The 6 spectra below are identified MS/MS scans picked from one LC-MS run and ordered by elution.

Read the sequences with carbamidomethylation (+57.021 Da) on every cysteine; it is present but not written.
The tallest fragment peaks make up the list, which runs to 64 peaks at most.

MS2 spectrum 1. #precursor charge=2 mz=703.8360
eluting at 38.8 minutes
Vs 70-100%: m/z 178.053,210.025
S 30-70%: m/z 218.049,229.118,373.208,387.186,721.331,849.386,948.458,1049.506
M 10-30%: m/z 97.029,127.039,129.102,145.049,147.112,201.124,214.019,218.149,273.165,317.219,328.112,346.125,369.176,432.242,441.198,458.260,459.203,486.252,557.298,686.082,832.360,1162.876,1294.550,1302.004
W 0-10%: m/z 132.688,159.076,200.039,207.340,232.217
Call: IDETVQSSSSPEK (confident, 99%)
PTMs: none
Organism: Drosophila melanogaster
Annotation: 129.10 y1-H2O, 147.11 y1, 201.12 a2, 229.12 b2, 328.11 internal-DET-H2O, 346.13 internal-DET, 373.21 y3, 441.20 b4-H2O, 459.20 b4, 721.33 y7, 832.36 y8-NH3, 849.39 y8, 948.46 y9, 1049.51 y10

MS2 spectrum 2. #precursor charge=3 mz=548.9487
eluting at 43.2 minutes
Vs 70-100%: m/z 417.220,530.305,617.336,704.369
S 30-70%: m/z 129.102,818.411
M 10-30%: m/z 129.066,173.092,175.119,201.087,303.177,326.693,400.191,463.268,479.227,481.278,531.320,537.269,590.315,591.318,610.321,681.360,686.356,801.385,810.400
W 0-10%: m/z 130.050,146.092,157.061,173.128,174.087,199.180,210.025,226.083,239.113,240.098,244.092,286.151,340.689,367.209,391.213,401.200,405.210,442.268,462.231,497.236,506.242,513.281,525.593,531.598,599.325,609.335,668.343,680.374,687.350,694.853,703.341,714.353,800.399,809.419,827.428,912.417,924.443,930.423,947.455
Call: QQKLEAENSSLNQR (confident, 99%)
PTMs: none
Annotation: 173.09 internal-EA-CO, 175.12 y1, 201.09 internal-EA, 226.08 internal-EN-H2O, 239.11 b2-H2O, 240.10 b2-NH3, 244.09 internal-EN, 286.15 y2-NH3, 303.18 y2, 340.69 b6-H2O^2, 367.21 b3-H2O, 400.19 y3-NH3, 401.20 y7-NH3^2, 405.21 b7-H2O^2, 417.22 y3, 442.27 internal-KLEA, 462.23 b8-H2O^2, 481.28 b4-NH3, 506.24 b9-NH3^2, 513.28 y4-NH3, 530.31 y4, 599.33 y5-H2O, 609.34 b5-H2O, 610.32 b5-NH3, 617.34 y5, 680.37 b6-H2O, 681.36 b6-NH3, 686.36 y6-H2O, 694.85 y12^2, 704.37 y6, 800.40 y7-H2O, 801.39 y7-NH3, 809.42 b7-H2O, 810.40 b7-NH3, 818.41 y7, 827.43 b7, 924.44 b8-NH3, 930.42 y8-NH3, 947.46 y8

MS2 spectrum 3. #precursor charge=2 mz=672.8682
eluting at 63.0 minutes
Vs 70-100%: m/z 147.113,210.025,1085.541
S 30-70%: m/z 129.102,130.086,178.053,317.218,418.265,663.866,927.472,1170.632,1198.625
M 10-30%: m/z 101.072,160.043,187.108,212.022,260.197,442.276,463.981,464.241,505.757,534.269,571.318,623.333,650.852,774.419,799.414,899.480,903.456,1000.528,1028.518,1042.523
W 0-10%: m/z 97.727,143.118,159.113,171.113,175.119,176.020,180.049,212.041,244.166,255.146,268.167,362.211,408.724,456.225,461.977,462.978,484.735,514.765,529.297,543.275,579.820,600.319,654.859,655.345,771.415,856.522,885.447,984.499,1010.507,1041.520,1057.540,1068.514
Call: VSVREPMQTGIK (confident, 99%)
PTMs: none
Organism: Drosophila melanogaster
Annotation: 101.07 imm(Q), 129.10 y1-H2O, 130.09 y1-NH3, 143.12 internal-GI-CO, 147.11 y1, 159.11 a2, 171.11 internal-GI, 187.11 b2, 260.20 y2, 268.17 b3-H2O, 317.22 y3, 418.27 y4, 442.28 b4, 464.24 b8^2, 505.76 b9-H2O^2, 514.77 b9^2, 529.30 y5-NH3, 534.27 b10-H2O^2, 543.28 b10^2, 571.32 b5, 579.82 y10^2, 623.33 y11^2, 663.87 prec-H2O^2, 771.42 a7, 774.42 y7, 799.41 b7, 885.45 y8-H2O, 899.48 a8, 903.46 y8, 927.47 b8, 1000.53 a9, 1010.51 b9-H2O, 1028.52 b9, 1057.54 a10, 1068.51 b10-NH3, 1085.54 b10, 1170.63 a11, 1198.63 b11

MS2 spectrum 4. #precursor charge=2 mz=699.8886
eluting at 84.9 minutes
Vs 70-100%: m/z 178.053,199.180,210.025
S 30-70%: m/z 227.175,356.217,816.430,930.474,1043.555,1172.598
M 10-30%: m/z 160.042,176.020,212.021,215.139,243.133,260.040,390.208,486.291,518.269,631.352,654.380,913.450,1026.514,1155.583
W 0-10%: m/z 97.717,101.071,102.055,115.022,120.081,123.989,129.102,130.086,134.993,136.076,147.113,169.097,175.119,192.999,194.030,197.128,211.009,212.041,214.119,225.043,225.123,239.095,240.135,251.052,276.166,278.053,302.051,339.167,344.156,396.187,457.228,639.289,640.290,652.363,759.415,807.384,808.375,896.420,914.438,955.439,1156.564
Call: LLELNGQLQNTR (confident, 99%)
PTMs: none
Organism: Drosophila melanogaster
Annotation: 101.07 imm(Q), 102.06 imm(E), 175.12 y1, 199.18 a2, 215.14 internal-LE-CO, 225.12 internal-LE-H2O, 227.18 b2, 243.13 internal-LE, 276.17 y2, 344.16 internal-QNT, 356.22 b3, 390.21 y3, 457.23 y8-NH3^2, 518.27 y4, 631.35 y5, 759.42 y6, 816.43 y7, 913.45 y8-NH3, 930.47 y8, 1043.56 y9, 1155.58 y10-NH3, 1172.60 y10

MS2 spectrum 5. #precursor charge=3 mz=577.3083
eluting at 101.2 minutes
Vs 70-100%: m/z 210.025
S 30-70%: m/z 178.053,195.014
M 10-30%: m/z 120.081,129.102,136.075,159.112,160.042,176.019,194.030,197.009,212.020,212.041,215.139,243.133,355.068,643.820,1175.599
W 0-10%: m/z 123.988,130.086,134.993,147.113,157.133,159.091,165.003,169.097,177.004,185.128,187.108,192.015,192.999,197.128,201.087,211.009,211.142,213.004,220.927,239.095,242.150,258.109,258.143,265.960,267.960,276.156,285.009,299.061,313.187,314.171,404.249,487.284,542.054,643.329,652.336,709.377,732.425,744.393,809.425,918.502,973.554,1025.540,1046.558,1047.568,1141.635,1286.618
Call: LEALQEQWNTLKEK (confident, 99%)
PTMs: none
Organism: Drosophila melanogaster
Annotation: 129.10 y1-H2O, 130.09 y1-NH3, 147.11 y1, 159.09 imm(W), 215.14 a2, 243.13 b2, 258.14 y2-H2O, 276.16 y2, 313.19 internal-ALQ, 314.17 b3, 404.25 y3, 643.33 y10-H2O^2, 643.82 y10-NH3^2, 652.34 y10^2, 732.43 y6, 744.39 y12^2, 918.50 y7, 1046.56 y8, 1047.57 y8 iso1, 1175.60 y9

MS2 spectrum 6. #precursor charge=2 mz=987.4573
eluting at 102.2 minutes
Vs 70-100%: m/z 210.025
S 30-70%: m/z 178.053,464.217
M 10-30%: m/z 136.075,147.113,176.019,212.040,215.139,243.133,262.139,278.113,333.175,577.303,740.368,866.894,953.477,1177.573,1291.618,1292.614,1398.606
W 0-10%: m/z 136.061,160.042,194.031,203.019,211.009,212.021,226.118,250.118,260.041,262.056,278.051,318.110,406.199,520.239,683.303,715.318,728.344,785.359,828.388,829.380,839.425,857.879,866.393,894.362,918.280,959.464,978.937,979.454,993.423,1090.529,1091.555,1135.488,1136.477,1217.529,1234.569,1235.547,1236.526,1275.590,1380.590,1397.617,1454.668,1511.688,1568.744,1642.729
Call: LEYNYNSHNVYIMADK (confident, 99%)
PTMs: none
Organism: Aequorea victoria
Annotation: 136.08 imm(Y), 147.11 y1, 215.14 a2, 243.13 b2, 250.12 internal-YN-CO, 262.14 y2, 278.11 internal-YN, 318.11 internal-MAD, 333.18 y3, 406.20 b3, 464.22 y4, 520.24 b4, 577.30 y5, 683.30 b5, 740.37 y6, 839.43 y7, 857.88 y14-NH3^2, 866.39 y14^2, 866.89 y14^2 iso1, 953.48 y8, 978.94 prec-NH3^2, 1090.53 y9, 1135.49 b9, 1177.57 y10, 1217.53 b10-NH3, 1234.57 b10, 1291.62 y11, 1292.61 y11 iso1, 1380.59 b11-NH3, 1397.62 b11, 1454.67 y12, 1568.74 y13

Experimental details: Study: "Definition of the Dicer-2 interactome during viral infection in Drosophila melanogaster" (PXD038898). The sample was sourced from Drosophila melanogaster. The study maps in vivo protein partners of Dicer-2 in adult fruit flies by anti-GFP immunoprecipitation and mass spectrometry. Dicer-2 null flies complemented with wild-type, helicase-mutant or RNase III-mutant GFP::Dicer-2 were compared with control lines (wild-type and GFP-expressing) after mock (TRIS) or Drosophila C virus injection, in triplicate. Sample conditions: material: whole adult flies; extract: anti-GFP immunoprecipitate. Digested with trypsin. Data acquired on Q Exactive.